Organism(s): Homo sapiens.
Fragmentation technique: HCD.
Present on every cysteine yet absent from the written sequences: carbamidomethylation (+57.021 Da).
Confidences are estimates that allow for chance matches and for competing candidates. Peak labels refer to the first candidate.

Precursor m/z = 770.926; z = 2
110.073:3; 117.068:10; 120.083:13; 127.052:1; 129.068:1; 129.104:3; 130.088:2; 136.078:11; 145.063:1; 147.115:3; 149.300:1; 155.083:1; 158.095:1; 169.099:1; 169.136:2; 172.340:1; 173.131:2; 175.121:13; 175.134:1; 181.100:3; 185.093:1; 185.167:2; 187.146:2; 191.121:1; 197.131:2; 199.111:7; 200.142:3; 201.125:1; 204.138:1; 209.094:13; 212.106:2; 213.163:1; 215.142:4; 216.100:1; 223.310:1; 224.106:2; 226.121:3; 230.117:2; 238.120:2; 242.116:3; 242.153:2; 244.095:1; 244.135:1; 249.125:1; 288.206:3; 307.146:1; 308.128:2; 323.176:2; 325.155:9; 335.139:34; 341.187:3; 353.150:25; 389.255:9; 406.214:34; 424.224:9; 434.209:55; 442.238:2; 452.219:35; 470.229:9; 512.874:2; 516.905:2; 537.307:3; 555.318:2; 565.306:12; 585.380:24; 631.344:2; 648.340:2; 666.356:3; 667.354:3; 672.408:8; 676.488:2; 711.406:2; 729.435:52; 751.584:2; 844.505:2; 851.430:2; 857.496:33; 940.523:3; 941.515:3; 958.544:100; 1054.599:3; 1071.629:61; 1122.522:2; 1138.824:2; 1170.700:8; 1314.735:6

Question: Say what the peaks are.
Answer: 117.068 is internal-GS-CO, 127.052 is internal-GS-H2O, 145.063 is internal-GS, 155.083 is internal-PG, 158.095 is y1-NH3, 169.136 is internal-PV-CO, 173.131 is internal-VT-CO, 175.121 is y1, 185.093 is internal-SP, 185.167 is internal-VI-CO, 187.146 is internal-IT-CO, 197.131 is internal-PV, 199.111 is a2, 201.125 is internal-VT, 209.094 is b2-H2O, 212.106 is internal-TQ-H2O, 213.163 is internal-VI, 215.142 is internal-IT, 224.106 is internal-PGS-H2O, 230.117 is internal-TQ, 242.116 is internal-PGS, 288.206 is y2, 341.187 is internal-PGSV, 353.150 is b4-H2O, 389.255 is y3, 442.238 is a5, 452.219 is b5-H2O, 470.229 is b5, 555.318 is internal-PGSVIT, 565.306 is b6-H2O, 585.380 is y5, 666.356 is b7-H2O, 672.408 is y6, 729.435 is y7, 851.430 is b9-H2O, 857.496 is y8, 941.515 is y9-NH3, 958.544 is y9, 1054.599 is y10-NH3, 1071.629 is y10, 1170.700 is y11

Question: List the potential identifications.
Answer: {"EPGSVITQGSPVTLR": "99%"}

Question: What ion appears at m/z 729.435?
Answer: m/z 729.435 corresponds to y7, i.e. the last 7 residues (GSPVTLR), charge 1+.

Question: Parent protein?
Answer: Leukocyte immunoglobulin-like receptor subfamily A member 3 (LILRA3, Q8N6C8), residues 34 to 48 (shared; other genes: 1).

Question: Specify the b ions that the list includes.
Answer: b5.

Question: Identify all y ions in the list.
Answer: y1, y2, y3, y5, y6, y7, y8, y9, y10 and y11.